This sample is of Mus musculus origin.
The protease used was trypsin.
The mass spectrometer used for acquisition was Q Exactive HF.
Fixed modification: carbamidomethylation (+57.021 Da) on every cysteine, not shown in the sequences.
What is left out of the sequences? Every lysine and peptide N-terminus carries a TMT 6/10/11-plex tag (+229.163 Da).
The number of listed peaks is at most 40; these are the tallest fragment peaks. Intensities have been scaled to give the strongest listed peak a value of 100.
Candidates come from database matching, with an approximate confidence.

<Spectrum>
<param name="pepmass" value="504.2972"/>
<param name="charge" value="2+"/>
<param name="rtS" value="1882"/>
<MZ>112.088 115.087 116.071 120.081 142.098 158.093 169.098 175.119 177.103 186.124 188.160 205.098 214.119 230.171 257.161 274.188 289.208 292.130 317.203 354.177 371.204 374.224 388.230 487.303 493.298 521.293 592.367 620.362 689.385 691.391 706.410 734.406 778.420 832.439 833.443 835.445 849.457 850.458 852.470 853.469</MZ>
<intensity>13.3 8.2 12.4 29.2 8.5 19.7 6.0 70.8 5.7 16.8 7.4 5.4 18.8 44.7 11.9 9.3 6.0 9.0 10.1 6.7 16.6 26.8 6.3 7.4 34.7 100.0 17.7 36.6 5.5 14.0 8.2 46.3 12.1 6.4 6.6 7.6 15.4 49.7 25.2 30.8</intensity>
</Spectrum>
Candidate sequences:
- SGFVNVR 99%
Calculated monoisotopic mass: 1006.5763 Da; Bonds covered: 6 of 6; Neutral mass: 1006.580 Da; Order taken from the database: none
Annotation: 112.088 [immonium R-17], 120.081 [immonium F], 158.093 [y1-17], 175.119 [y1], 177.103 [internal-GF-28], 186.124 [internal-VN-28], 205.098 [internal-GF], 214.119 [internal-VN], 230.171 [intact tag], 257.161 [y2-17], 274.188 [y2], 289.208 [a1], 317.203 [b1], 371.204 [y3-17], 374.224 [b2], 388.230 [y3], 487.303 [y4], 493.298 [a3], 521.293 [b3], 592.367 [a4], 620.362 [b4], 691.391 [y6], 706.410 [a5], 734.406 [b5]